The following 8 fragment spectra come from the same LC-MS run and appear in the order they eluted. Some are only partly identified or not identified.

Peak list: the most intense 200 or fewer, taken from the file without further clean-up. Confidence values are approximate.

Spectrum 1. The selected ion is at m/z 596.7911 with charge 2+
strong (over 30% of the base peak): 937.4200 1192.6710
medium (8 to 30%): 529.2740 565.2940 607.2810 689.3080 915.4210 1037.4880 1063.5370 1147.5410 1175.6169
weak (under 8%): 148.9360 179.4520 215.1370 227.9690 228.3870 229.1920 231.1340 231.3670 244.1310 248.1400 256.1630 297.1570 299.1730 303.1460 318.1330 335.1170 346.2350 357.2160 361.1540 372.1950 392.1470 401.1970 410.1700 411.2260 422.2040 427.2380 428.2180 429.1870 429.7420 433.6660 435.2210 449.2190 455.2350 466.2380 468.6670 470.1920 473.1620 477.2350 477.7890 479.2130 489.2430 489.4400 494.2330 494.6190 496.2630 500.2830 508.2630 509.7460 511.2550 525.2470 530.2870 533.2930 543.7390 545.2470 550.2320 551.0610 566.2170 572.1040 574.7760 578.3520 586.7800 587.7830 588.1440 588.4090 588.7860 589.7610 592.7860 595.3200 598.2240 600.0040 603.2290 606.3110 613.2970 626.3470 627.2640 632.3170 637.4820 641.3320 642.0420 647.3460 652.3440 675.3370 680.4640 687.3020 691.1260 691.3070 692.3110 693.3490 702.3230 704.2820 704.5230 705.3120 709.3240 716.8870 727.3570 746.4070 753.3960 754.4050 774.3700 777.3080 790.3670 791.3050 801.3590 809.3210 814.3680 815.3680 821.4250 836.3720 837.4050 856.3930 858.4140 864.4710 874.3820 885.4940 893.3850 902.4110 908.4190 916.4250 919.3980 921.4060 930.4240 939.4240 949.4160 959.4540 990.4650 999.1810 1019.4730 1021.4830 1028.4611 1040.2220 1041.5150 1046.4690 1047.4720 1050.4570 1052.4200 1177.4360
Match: (+57.02)-VVTFC(+57.02)GHTSK
Assignment confidence: tentative
Runners-up: none close
Measured neutral mass: 1191.568 Da
Matched peaks: 256.1630 is b2, 357.2160 is b3, 410.1700 is y7-NH3^2, 509.7460 is y9-H2O^2, 511.2550 is y5-H2O, 529.2740 is y5, 689.3080 is y6, 836.3720 is y7, 919.3980 is y8-H2O, 937.4200 is y8, 959.4540 is b8, 1019.4730 is y9-NH3, 1028.4611 is b9-H2O, 1046.4690 is b9, 1047.4720 is b9 13C

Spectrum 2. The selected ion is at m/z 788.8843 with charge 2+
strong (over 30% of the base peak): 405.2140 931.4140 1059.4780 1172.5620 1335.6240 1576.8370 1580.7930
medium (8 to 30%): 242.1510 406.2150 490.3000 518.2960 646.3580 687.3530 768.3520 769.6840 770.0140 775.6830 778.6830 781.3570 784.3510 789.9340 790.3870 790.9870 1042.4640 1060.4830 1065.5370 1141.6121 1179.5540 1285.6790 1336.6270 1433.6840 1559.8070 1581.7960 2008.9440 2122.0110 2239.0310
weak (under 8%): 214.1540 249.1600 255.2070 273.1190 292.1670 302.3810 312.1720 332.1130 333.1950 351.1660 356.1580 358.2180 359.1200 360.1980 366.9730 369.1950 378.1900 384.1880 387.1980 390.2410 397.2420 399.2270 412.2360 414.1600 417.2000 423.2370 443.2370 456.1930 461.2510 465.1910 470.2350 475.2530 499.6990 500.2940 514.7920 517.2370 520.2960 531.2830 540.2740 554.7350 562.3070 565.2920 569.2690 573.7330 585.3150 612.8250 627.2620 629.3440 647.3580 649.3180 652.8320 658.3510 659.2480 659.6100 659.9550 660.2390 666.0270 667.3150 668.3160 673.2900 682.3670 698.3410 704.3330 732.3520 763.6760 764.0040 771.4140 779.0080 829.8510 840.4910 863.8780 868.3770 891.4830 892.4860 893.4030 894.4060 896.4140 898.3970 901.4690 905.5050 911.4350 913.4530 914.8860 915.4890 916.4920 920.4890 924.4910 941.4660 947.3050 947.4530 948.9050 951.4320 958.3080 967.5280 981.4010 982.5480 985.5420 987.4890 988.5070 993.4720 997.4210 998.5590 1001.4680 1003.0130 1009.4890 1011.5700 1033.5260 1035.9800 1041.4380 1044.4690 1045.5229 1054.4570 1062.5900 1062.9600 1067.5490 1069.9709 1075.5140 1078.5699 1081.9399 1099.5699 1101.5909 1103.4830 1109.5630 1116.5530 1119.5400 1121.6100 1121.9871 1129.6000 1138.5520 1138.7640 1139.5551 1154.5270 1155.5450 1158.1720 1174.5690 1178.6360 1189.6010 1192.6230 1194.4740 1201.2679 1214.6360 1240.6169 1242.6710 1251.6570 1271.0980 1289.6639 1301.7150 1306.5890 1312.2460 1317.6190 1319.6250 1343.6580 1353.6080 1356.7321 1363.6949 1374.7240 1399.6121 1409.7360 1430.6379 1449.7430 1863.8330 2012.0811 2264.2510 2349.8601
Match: (+57.02)-ALYLQYTDETFR
Assignment confidence: tentative
Runners-up: none close
Measured neutral mass: 1575.754 Da
Matched peaks: 214.1540 is a2, 242.1510 is b2, 390.2410 is int. LYL, 405.2140 is b3, 406.2150 is b3 13C, 423.2370 is y3, 490.3000 is a4, 518.2960 is b4, 646.3580 is b5, 647.3580 is b5 13C, 668.3160 is y10^2, 768.3520 is y6, 931.4140 is y7, 1059.4780 is y8, 1060.4830 is y8 13C, 1155.5450 is y9-NH3, 1172.5620 is y9, 1317.6190 is y10-H2O, 1335.6240 is y10, 1336.6270 is y10 13C

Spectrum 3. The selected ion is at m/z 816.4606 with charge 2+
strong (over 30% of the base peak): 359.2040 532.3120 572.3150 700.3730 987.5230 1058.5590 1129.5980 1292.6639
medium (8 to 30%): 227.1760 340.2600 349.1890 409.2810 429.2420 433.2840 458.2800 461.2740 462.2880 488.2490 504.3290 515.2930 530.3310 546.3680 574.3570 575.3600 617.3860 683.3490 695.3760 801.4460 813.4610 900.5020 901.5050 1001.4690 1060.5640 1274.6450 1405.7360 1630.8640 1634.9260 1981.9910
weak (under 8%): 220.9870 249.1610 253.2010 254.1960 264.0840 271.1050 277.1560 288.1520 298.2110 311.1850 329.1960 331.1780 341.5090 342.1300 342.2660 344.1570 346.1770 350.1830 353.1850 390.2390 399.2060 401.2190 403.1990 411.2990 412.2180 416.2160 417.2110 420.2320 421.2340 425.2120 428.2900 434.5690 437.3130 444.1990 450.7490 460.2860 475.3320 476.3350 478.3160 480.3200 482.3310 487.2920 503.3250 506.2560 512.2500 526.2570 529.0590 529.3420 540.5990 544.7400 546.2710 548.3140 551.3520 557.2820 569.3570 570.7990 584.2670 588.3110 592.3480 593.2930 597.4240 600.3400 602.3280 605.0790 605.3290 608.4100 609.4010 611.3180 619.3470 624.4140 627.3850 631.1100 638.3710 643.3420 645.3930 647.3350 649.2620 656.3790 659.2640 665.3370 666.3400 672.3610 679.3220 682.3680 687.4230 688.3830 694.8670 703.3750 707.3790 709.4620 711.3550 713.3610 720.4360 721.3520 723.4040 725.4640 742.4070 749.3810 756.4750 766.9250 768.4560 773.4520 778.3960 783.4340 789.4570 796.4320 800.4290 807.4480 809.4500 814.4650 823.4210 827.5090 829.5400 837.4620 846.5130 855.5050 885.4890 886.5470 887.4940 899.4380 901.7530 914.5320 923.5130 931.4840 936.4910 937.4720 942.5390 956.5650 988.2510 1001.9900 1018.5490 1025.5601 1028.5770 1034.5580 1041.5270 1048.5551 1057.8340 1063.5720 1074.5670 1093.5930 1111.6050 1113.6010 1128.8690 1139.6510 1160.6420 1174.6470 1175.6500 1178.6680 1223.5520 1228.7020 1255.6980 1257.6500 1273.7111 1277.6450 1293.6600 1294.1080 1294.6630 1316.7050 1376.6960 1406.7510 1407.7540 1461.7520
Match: unassigned
Measured neutral mass: 1630.907 Da

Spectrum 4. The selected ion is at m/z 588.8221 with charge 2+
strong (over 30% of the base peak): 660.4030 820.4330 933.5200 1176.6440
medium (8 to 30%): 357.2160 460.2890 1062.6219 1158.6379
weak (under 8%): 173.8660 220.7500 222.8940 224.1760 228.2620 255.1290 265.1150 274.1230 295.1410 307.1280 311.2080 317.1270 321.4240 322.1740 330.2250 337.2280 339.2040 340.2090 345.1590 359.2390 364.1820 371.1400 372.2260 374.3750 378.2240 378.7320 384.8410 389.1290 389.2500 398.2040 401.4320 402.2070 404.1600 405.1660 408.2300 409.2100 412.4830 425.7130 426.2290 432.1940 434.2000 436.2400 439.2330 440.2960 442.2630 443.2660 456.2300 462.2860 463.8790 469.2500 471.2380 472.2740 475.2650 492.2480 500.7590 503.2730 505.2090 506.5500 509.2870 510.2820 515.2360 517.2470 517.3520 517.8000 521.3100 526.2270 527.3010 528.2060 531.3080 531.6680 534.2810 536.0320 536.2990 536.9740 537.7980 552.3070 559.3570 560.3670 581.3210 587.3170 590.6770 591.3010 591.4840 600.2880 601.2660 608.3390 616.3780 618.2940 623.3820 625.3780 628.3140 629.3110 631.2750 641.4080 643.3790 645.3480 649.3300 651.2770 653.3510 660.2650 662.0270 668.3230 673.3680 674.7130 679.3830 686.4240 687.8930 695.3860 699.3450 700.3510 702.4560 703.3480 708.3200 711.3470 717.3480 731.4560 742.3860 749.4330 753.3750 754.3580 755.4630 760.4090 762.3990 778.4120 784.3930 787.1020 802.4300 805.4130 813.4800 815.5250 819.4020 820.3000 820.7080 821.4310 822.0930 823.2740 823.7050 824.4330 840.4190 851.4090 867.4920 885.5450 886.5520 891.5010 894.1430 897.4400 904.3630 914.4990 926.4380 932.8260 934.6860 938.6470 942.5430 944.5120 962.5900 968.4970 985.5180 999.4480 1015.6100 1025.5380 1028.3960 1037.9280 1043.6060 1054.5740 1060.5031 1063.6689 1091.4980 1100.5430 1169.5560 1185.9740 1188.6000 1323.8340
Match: DKLC(+57.02)TVATLR
Assignment confidence: firm
Runners-up: none close
Mods: carbamidomethylation on C4
Calculated monoisotopic mass: 1175.6332 Da
Mass error: -3.1 ppm
Taxon: Homo sapiens
Measured neutral mass: 1175.630 Da
Specificity: one end was not made by the enzyme
Order not fixed by the main ion series: T8-R10
Matched peaks: 274.1230 is int. LC(+57.02), 339.2040 is b3-H2O, 340.2090 is b3-H2O 13C, 357.2160 is b3, 372.2260 is y3-NH3, 389.2500 is y3, 402.2070 is y7-NH3^2, 432.1940 is int. C(+57.02)TVA, 460.2890 is y4, 517.2470 is b4, 531.3080 is y9^2, 559.3570 is y5, 600.2880 is b5-H2O, 601.2660 is b5-NH3, 618.2940 is b5, 643.3790 is y6-NH3, 660.4030 is y6, 699.3450 is b6-H2O, 700.3510 is b6-H2O 13C, 717.3480 is b6, 802.4300 is y7-H2O, 820.4330 is y7, 821.4310 is y7 13C, 933.5200 is y8, 985.5180 is b9-NH3, 1043.6060 is y9-H2O, 1176.6440 is precursor

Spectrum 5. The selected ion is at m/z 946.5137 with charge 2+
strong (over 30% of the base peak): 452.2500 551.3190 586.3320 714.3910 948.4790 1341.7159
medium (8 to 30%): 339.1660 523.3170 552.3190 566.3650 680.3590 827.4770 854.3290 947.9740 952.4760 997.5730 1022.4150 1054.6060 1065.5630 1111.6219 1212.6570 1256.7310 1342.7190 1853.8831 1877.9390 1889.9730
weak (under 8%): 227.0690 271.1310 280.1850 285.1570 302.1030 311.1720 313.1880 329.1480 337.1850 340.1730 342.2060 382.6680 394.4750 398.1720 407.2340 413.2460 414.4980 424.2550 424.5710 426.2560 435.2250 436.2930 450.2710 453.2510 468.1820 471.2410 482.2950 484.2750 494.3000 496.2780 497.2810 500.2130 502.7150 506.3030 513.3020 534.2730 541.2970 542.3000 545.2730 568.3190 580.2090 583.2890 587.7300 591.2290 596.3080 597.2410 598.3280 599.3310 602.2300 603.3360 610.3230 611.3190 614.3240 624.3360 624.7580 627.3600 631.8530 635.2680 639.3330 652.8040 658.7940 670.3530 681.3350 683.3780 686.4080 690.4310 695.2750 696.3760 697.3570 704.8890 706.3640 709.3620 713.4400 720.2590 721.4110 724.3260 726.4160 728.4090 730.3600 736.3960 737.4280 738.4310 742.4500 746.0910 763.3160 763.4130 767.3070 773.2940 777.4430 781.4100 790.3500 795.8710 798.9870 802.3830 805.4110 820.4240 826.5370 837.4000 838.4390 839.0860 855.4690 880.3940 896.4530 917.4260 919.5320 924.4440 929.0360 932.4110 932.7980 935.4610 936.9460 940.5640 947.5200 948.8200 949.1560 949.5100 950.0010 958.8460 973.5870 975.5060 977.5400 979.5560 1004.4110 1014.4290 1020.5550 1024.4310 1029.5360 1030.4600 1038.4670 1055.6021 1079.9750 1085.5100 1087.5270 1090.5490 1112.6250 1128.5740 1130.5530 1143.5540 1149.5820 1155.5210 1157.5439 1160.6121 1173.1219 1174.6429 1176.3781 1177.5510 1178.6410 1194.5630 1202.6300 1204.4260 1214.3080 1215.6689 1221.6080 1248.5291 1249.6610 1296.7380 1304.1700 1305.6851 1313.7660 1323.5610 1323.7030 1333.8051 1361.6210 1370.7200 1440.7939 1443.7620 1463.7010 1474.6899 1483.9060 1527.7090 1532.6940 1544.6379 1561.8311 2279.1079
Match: (-18.01)-EVQLVETGGGLIQPGGSLR
Assignment confidence: fair
Runners-up: none close
Measured neutral mass: 1891.013 Da
Matched peaks: 285.1570 is int. GGGL, 311.1720 is a3, 339.1660 is b3, 340.1730 is b3 13C, 342.2060 is int. LVE, 424.2550 is a4, 435.2250 is b4-NH3, 452.2500 is b4, 453.2510 is b4 13C, 551.3190 is b5, 552.3190 is b5 13C, 568.3190 is y6-H2O, 586.3320 is y6, 598.3280 is y13-NH3^2, 680.3590 is b6, 696.3760 is y7-H2O, 697.3570 is y7-NH3, 714.3910 is y7, 763.4130 is b7-H2O, 777.4430 is y16^2, 781.4100 is b7, 820.4240 is b8-H2O, 827.4770 is y8, 838.4390 is b8, 935.4610 is b10-NH3, 940.5640 is y9, 952.4760 is b10, 979.5560 is y10-H2O, 997.5730 is y10, 1054.6060 is y11, 1055.6021 is y11 13C, 1065.5630 is b11, 1111.6219 is y12, 1112.6250 is y12 13C, 1160.6121 is b12-H2O, 1178.6410 is b12, 1212.6570 is y13, 1323.7030 is y14-H2O, 1341.7159 is y14, 1342.7190 is y14 13C, 1440.7939 is y15, 1443.7620 is b15-NH3

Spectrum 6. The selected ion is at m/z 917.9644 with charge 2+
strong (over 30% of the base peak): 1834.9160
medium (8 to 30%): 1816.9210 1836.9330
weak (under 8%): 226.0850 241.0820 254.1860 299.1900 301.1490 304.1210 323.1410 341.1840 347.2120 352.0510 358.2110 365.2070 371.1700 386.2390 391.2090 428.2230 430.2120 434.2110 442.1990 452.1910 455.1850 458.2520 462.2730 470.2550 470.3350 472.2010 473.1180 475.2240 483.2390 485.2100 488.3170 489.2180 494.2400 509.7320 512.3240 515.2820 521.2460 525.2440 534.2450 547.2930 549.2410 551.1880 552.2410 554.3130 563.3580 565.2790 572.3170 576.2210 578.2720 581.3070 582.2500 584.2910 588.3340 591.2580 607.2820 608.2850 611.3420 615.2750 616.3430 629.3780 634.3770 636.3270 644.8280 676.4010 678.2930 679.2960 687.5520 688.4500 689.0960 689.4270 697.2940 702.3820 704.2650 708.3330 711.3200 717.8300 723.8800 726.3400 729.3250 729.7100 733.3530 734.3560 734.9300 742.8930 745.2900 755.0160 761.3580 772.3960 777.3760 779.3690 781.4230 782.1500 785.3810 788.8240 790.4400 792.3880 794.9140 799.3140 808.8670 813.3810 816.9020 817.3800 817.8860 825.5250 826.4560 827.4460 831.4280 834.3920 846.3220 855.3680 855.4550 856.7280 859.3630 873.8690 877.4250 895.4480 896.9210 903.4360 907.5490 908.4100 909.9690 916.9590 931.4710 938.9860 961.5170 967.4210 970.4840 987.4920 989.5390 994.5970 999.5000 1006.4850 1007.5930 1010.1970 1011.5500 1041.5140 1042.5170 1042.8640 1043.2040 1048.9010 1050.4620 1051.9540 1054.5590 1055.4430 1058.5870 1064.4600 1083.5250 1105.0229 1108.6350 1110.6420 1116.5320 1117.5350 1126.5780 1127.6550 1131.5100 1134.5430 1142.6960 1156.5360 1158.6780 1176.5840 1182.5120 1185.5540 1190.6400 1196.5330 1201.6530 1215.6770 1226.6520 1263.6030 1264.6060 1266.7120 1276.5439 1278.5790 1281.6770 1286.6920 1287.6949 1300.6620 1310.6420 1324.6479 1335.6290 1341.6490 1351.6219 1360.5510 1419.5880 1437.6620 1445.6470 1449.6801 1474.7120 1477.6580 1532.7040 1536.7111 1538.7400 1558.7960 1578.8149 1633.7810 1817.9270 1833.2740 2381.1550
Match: (+57.02)-LKSWFEPLVEDMQR
Assignment confidence: speculative
Runners-up: LK(+57.02)SWFEPLVEDMQR - speculative
The fragments leave the site open.
Measured neutral mass: 1833.914 Da
Matched peaks under the best match: 386.2390 is b3, 549.2410 is y4, 554.3130 is b4-H2O, 572.3170 is b4, 678.2930 is y5, 679.2960 is y5 13C, 987.4920 is y8, 1116.5320 is y9, 1117.5350 is y9 13C, 1263.6030 is y10, 1264.6060 is y10 13C, 1449.6801 is y11, 1536.7111 is y12, 1834.9160 is precursor

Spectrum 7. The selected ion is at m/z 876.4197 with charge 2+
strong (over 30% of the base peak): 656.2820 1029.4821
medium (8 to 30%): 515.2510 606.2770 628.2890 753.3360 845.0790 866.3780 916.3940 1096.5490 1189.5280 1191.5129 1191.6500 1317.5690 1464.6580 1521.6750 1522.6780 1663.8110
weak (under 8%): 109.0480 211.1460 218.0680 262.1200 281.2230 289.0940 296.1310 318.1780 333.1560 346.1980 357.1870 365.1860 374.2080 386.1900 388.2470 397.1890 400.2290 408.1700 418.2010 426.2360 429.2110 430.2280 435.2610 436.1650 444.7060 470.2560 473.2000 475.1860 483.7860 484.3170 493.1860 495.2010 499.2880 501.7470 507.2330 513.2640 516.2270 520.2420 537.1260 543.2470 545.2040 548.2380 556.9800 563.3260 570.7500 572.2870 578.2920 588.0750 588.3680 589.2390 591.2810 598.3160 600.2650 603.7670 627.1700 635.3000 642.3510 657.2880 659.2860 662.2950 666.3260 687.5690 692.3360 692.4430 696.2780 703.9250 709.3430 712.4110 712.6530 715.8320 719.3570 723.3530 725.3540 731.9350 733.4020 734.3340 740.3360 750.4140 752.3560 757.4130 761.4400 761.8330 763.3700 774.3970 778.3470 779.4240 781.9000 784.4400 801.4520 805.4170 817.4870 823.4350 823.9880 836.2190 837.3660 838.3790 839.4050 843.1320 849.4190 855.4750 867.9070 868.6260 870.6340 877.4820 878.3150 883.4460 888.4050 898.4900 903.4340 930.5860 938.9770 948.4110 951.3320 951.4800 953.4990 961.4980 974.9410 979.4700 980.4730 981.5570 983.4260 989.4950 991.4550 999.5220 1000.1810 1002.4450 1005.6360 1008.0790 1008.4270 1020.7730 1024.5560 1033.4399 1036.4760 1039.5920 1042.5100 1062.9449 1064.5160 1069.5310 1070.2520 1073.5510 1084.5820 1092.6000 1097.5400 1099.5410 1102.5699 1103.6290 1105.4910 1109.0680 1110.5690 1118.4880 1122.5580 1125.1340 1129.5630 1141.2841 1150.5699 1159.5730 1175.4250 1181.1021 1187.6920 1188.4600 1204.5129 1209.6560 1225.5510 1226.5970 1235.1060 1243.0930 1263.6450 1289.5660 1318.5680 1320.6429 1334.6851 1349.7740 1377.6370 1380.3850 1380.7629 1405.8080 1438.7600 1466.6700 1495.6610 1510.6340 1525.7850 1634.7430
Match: C(+57.02)RDQ(-17.03)LPYIC(+57.02)QFGIV
Assignment confidence: fair
Runners-up: none close
Measured neutral mass: 1750.825 Da
Matched peaks: 211.1460 is int. LP, 333.1560 is int. QFG, 374.2080 is int. LPY, 435.2610 is y4, 436.1650 is int. C(+57.02)QF, 493.1860 is int. C(+57.02)QFG, 515.2510 is b8^2, 563.3260 is y5, 628.2890 is a5, 656.2820 is b5, 657.2880 is b5 13C, 659.2860 is b10^2, 662.2950 is int. PYIC(+57.02)Q, 723.3530 is y6, 753.3360 is b6, 867.9070 is precursor-NH3^2, 888.4050 is a7, 916.3940 is b7, 1029.4821 is b8, 1096.5490 is y9, 1189.5280 is b9, 1209.6560 is y10, 1317.5690 is b10, 1318.5680 is b10 13C, 1320.6429 is y11, 1464.6580 is b11, 1521.6750 is b12, 1522.6780 is b12 13C, 1634.7430 is b13

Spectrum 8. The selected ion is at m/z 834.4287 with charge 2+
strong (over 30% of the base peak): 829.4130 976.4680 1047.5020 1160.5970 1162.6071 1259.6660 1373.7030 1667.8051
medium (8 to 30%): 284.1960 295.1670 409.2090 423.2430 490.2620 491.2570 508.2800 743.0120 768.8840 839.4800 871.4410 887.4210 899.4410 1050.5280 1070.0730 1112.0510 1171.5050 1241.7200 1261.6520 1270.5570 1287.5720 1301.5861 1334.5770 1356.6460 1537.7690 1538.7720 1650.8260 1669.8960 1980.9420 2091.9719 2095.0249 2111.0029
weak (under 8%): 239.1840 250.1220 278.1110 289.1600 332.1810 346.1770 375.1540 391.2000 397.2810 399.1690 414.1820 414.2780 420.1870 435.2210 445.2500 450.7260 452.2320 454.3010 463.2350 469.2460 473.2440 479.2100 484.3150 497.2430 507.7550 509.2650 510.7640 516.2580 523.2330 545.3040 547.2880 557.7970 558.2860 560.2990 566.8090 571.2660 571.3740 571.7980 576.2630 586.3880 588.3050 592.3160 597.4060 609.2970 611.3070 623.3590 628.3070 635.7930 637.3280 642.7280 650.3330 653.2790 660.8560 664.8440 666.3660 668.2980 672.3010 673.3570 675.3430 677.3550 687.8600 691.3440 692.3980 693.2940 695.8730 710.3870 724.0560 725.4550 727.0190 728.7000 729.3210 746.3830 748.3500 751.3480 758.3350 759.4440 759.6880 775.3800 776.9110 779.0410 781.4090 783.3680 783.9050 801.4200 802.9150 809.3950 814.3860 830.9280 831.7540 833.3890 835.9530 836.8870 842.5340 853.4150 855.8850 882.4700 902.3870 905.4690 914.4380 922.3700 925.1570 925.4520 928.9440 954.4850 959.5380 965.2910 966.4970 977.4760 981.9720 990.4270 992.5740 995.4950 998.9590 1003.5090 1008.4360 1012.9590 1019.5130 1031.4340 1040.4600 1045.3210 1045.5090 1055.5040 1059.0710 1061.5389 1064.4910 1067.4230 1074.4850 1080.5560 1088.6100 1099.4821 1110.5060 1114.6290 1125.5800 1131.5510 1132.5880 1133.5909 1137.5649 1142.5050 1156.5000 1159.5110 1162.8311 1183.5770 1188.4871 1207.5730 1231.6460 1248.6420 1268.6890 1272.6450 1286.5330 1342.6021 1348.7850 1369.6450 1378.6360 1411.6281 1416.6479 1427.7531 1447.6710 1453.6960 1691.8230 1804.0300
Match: ELDRDTVFALVNYI
Assignment confidence: good
Runners-up: none close
Mods: none
Calculated monoisotopic mass: 1666.8566 Da
Mass error: -8.3 ppm
Taxon: Homo sapiens
Measured neutral mass: 1666.843 Da
Specificity: one end was not made by the enzyme
Order not fixed by the main ion series: E1-V7
Matched peaks: 284.1960 is int. ALV, 295.1670 is y2, 391.2000 is y3-H2O, 409.2090 is y3, 491.2570 is y4-NH3, 497.2430 is b4-NH3, 508.2800 is y4, 571.7980 is b10-H2O^2, 692.3980 is y6, 768.8840 is b13^2, 829.4130 is b7, 839.4800 is y7, 976.4680 is b8, 977.4760 is b8 13C, 1019.5130 is a9, 1047.5020 is b9, 1137.5649 is y10-NH3, 1160.5970 is b10, 1259.6660 is b11, 1373.7030 is b12

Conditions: The sample derives from Homo sapiens. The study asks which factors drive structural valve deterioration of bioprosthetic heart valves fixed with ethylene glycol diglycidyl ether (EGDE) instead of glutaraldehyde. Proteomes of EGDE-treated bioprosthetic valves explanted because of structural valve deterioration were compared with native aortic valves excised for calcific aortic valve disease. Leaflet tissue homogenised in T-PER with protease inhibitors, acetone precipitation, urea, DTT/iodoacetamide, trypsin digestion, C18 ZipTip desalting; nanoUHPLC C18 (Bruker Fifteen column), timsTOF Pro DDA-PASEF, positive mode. Digestion enzyme: trypsin.